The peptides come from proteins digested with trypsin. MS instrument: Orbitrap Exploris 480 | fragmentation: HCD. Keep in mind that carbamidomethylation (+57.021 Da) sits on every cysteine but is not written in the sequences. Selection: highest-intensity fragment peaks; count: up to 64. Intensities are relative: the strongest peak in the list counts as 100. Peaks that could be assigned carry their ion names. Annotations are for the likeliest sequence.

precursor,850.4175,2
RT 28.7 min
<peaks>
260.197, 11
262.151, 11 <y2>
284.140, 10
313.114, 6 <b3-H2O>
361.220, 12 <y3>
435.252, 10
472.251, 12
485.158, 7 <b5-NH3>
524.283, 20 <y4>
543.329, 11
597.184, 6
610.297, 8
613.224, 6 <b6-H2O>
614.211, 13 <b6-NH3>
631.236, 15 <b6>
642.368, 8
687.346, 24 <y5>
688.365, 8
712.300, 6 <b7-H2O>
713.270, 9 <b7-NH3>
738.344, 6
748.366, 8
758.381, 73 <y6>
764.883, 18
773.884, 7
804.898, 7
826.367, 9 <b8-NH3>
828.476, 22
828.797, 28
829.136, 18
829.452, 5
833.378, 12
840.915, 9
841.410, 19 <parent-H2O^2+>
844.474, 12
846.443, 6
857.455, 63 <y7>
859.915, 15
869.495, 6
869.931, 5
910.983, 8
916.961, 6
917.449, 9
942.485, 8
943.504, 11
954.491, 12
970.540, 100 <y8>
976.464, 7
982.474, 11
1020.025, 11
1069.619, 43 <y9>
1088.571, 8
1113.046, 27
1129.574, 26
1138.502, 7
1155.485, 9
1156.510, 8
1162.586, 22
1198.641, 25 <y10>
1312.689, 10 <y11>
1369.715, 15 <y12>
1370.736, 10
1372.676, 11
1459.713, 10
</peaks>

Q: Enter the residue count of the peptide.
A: Length: 15 residues.

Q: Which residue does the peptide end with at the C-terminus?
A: R, arginine.

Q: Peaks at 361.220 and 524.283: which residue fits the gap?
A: Gap: 163.063 | Match: tyrosine (Y) | Residue mass: 163.063

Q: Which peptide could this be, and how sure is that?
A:
- DTNGNEVLVAYYVSR	99%

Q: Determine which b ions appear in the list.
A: b6.

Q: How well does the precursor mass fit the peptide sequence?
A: The deviation from the calculated m/z of 850.4179 is -0.5 ppm.

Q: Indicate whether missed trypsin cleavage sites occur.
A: None were missed.

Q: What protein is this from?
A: Non-ribosomal peptide synthase (MXAN_4598, Q1D3K7), residues 895 to 909.